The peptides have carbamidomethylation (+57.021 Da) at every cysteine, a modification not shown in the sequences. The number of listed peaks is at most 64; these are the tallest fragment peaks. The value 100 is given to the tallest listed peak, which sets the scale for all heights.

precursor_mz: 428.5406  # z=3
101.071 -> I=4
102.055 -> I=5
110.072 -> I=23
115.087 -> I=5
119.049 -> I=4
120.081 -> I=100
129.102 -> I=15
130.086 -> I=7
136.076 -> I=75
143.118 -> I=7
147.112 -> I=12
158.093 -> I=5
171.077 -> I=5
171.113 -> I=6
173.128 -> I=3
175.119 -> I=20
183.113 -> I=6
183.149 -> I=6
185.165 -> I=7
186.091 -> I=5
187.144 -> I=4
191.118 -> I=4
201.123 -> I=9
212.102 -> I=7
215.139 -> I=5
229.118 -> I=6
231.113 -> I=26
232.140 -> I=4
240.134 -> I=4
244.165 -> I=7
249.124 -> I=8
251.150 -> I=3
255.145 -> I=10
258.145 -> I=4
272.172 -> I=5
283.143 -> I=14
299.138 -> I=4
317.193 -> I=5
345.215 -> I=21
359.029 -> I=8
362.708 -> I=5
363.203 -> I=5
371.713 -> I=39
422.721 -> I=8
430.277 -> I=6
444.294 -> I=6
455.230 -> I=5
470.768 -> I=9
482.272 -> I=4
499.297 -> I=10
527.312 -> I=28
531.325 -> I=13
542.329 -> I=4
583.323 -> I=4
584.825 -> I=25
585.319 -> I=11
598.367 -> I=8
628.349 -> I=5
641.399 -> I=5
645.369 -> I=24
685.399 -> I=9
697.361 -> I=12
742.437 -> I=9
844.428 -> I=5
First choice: EFYFNTHPTK
Match confidence: 0.90
Modified residues: none; Chemical formula: C61H82N14O17; Theoretical neutral mass: 1282.5982 Da; Bond coverage: 6 of 9; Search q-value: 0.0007; Protein: Collagen alpha-3(VI) chain (COL6A3, P12111); Location: 496-505; Species: Homo sapiens; Observed mass: 1282.600 Da; Specificity: one end was not made by the enzyme
Marked peaks: 120.08 immonium F, 136.08 immonium Y, 110.07 immonium H, 345.22 y3, 129.10 y1-H2O, 697.36 y6, 147.11 y1, 249.12 a2, 422.72 y7^2, 130.09 y1-NH3, 102.06 a1, 844.43 y7, 583.32 y5, 482.27 y4

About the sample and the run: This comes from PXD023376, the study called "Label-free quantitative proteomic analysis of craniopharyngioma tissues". The sample analysed here came from Homo sapiens. Label-free proteomic comparison of the two craniopharyngioma subtypes, adamantinomatous (ACP) and papillary (PCP), using frozen tumor tissue. Six ACP and six PCP tumors were each analysed by single-run LC-MS/MS to find subtype-associated protein changes. Sample conditions: material: tumor tissue; clinical group: papillary craniopharyngioma. Digestion of the proteins employed trypsin. Data were collected with HCD fragmentation on Q Exactive Plus.